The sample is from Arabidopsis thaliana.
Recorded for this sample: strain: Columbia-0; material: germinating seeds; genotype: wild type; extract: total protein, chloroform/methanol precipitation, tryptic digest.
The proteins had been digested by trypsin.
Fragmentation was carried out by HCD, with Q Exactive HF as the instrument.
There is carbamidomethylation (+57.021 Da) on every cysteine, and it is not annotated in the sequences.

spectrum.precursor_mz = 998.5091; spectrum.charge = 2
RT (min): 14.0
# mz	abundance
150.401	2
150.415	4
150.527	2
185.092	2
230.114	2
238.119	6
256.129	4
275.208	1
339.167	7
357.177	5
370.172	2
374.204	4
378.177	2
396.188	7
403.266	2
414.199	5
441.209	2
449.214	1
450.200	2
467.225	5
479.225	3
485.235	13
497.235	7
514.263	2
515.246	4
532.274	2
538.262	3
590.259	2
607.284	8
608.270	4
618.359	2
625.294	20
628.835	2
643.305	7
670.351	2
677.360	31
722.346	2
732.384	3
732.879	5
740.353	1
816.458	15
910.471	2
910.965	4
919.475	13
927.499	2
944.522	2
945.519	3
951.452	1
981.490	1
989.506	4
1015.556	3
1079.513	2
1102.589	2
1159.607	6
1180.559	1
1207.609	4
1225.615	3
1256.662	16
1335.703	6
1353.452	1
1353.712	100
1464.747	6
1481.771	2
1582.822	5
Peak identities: 185.092 [int(PS)], 230.114 [int(TQ)], 238.119 [b3-H2O], 256.129 [b3], 275.208 [y2], 339.167 [int(PPGS)], 357.177 [int(TPSA)], 396.188 [b5-H2O], 403.266 [y4], 414.199 [b5], 441.209 [int(PGSAQ)], 485.235 [int(PSATQ)], 497.235 [b6-H2O], 515.246 [b6], 538.262 [int(PPGSAQ)], 618.359 [y7], 625.294 [b7-H2O], 628.835 [y14++], 643.305 [b7], 677.360 [y15++], 722.346 [b8-H2O], 732.384 [y16-H2O++], 732.879 [y16-NH3++], 740.353 [b8], 816.458 [y9], 910.471 [y20-H2O++], 910.965 [y20-NH3++], 919.475 [y20++], 944.522 [y10], 989.506 [precursor-H2O++], 1015.556 [y11], 1102.589 [y12], 1159.607 [y13], 1180.559 [b13], 1256.662 [y14], 1335.703 [y15-H2O], 1353.712 [y15], 1464.747 [y16-NH3], 1481.771 [y16], 1582.822 [y17]
Candidate: GTPSATQPPGSAQPTGSAGAKK
Certainty: 99%
Modifications: none | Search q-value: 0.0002 | Observed mass: 1995.004 Da